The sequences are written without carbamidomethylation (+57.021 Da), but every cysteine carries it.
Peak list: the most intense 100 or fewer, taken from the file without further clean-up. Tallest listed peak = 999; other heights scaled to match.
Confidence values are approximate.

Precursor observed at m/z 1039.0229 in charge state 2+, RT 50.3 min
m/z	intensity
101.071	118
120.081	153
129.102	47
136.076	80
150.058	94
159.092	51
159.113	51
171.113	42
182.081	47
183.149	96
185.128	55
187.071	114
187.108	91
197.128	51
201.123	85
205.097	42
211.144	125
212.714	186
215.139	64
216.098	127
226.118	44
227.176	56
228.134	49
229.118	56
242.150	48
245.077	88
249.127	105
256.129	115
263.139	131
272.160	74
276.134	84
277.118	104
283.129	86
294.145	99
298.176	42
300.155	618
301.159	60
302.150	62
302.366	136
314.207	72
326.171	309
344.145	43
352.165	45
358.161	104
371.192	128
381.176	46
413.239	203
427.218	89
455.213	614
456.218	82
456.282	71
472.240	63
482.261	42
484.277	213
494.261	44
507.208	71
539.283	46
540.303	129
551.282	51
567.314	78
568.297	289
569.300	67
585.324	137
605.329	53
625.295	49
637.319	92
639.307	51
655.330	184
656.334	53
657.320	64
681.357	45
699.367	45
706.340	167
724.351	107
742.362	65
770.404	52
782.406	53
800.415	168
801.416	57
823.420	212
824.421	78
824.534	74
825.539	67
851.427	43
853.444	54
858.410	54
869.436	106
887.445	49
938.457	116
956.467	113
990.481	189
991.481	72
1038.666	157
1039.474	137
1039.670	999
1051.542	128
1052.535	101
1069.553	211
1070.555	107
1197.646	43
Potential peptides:
#1 DAIIATNTSSIPLDEISSVM	0.99
Mods: none; Explained intensity: 42%; Measured neutral mass: 2076.031 Da; Peptide ends: one end was not made by the enzyme
Peak assignments:
* 150.06 = y1
* 187.07 = b2
* 249.13 = y2
* 272.16 = a3
* 298.18 = SIP internal
* 300.16 = b3
* 301.16 = b3 13C
* 326.17 = PLD internal
* 358.16 = LDE internal
* 413.24 = b4
* 455.21 = PLDE internal
* 456.22 = PLDE internal 13C
* 456.28 = a5
* 484.28 = b5
* 567.31 = b6-H2O
* 568.30 = PLDEI internal
* 569.30 = PLDEI internal 13C
* 585.32 = b6
* 655.33 = PLDEIS internal
* 656.33 = PLDEIS internal 13C
* 681.36 = b7-H2O
* 699.37 = b7
* 782.41 = b8-H2O
* 800.42 = b8
* 801.42 = b8 13C
* 869.44 = b9-H2O
* 887.45 = b9
* 956.47 = b10-H2O
* 990.48 = y9
* 991.48 = y9 13C
* 1069.55 = b11-H2O
* 1070.56 = b11-H2O 13C

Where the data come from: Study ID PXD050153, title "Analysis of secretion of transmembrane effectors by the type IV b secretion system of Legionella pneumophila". Sample species: Legionella pneumophila. Cleavage enzyme: trypsin. The spectra come from Q Exactive, and fragmentation was by HCD.